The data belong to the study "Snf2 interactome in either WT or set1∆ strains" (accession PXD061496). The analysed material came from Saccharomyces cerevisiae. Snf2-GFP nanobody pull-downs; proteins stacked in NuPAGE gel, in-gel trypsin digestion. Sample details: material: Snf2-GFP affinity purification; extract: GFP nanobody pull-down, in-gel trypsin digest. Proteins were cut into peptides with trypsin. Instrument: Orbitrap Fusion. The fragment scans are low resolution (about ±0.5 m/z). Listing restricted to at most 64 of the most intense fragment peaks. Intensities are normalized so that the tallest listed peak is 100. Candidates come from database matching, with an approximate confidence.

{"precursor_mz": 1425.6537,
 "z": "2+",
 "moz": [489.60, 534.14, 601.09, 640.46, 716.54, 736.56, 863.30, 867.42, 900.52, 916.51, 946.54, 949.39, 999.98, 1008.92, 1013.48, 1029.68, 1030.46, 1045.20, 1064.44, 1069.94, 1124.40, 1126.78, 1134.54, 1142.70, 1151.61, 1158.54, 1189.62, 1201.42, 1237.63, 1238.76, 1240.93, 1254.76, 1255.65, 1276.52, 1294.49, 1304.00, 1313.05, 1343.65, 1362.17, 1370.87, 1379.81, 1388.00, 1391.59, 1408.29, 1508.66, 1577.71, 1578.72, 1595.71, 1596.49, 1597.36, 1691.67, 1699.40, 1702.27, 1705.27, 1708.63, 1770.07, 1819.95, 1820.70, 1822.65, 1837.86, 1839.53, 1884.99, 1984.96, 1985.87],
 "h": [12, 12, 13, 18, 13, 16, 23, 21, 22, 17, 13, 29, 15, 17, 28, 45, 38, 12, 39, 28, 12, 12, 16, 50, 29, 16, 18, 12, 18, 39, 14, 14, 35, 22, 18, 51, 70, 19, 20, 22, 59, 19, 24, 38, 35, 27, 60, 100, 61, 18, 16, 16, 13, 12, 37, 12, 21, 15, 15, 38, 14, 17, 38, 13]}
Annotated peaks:
- 949.39: y9
- 1064.44: y10 +D
- 1151.61: y11 +S
- 1379.81: y13 +NN
- 1508.66: y14 +E
- 1595.71: y15 +S
- 1708.63: y16 +I
- 1837.86: y17 +E
- 1984.96: y18 +F
- 1313.05: y24^2+
- 1013.48: b9
- 1142.70: b10 +E
- 1255.65: b11 +I
- 1134.54: y11-NH3
- 1577.71: y15-H2O
- 1691.67: y16-NH3
- 1820.70: y17-NH3
- 1237.63: b11-H2O
- 1238.76: b11-NH3
- 1770.07: b16-NH3
- 1884.99: b17-NH3
- 1985.87: y18 M+1
Likeliest peptide: ILPLSNEVFEISENNSDSNSNNN(+0.98)GNK
Estimated confidence: 0.50
Close rivals: ILPLSNEVFEISENNSDSN(+0.98)SNNNGNK (0.10); ILPLSNEVFEISENNSDSNSN(+0.98)NNGNK (0.10); ILPLSNEVFEISENNSDSNSNN(+0.98)NGNK (0.10)
The doubt is over which residue is modified.
Observed mass: 2849.293 Da